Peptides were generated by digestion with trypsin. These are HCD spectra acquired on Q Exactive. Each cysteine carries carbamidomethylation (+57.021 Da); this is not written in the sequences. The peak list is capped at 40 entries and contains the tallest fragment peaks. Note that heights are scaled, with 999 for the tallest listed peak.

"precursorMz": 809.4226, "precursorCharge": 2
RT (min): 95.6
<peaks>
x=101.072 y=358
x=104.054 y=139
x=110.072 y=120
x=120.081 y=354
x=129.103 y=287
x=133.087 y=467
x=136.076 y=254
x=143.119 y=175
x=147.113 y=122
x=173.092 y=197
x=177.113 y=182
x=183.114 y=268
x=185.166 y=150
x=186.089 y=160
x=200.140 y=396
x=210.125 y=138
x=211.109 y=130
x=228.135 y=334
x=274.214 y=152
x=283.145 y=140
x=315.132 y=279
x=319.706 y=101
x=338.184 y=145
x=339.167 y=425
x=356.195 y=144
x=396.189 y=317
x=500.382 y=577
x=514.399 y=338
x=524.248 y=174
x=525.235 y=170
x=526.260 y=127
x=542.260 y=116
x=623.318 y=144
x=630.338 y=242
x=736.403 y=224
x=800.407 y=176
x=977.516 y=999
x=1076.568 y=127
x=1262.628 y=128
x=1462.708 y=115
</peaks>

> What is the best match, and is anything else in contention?
QVQGEVPGSPIFTMK
Estimated confidence: 0.99

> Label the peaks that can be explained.
y1+ (147.113), y4+ (526.260), y6+ (736.403), y9+ (977.516), y10+ (1076.568), y12+ (1262.628), b2+ (228.135), b3+ (356.195), b5+ (542.260), y1-H2O+ (129.103), b2-H2O+ (210.125), b2-NH3+ (211.109), b3-H2O+ (338.184), b3-NH3+ (339.167), b4-NH3+ (396.189), b5-H2O+ (524.248), b5-NH3+ (525.235), b6-H2O+ (623.318), a1+ (101.072), a2+ (200.140), precursor-H2O++ (800.407), internal-QG (186.089), internal-QGE (315.132), immonium M (104.054), immonium F (120.081)

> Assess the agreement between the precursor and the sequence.
The mass error is +4.6 ppm, as the calculated m/z is 809.4189.